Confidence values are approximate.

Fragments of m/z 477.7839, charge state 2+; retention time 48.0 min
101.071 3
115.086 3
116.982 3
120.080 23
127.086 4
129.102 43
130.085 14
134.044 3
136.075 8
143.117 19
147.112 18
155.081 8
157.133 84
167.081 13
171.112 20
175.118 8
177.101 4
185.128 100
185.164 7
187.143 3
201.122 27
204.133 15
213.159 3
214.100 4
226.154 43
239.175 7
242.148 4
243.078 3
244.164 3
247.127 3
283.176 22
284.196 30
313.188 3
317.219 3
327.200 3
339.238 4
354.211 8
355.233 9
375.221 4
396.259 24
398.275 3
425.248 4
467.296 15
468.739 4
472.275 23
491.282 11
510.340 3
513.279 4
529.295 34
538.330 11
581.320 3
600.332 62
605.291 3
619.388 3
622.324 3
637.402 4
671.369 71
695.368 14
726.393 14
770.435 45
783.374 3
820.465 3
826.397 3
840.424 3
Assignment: ALVAAGPKLD - almost certain
Modifications: none
Theoretical neutral mass: 953.5546 Da
Error: -1.4 ppm
Explained intensity: 66%
Cleavages seen: 8 of 9
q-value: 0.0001
Protein match: Phosphoenolpyruvate carboxykinase (ATP) (pckA, Q9KNK0)
Protein's organism: Vibrio cholerae
Measured neutral mass: 953.553 Da
Residues the ladder does not order: A1-L2
Ions assigned: y1 at 134.044 | y2 at 247.127 | y3 at 375.221 | y4 at 472.275 | y5 at 529.295 | y6 at 600.332 | y7 at 671.369 | y8 at 770.435 | b2 at 185.128 | b3 at 284.196 | b4 at 355.233 | a2 at 157.133 | GP-28 internal at 127.086 | VA-28 internal at 143.117 | GP internal at 155.081 | VA internal at 171.112 | LV-28 internal at 185.164 | LV internal at 213.159 | PK internal at 226.154 | VAA internal at 242.148 | GPK internal at 283.176 | PKL internal at 339.238 | AGPK internal at 354.211 | GPKL internal at 396.259

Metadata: In terms of species, the sample is from Vibrio cholerae O1 biovar El Tor str. N16961. Sample details: material: cell lysate immunoprecipitate; genotype: wild type with SPA-tagged vcdP over-expression plasmid; treatment: anti-FLAG pull-down; medium: LB; time: mid-log phase. Digest: trypsin. MS2 spectra: HCD, acquired on Q Exactive Plus.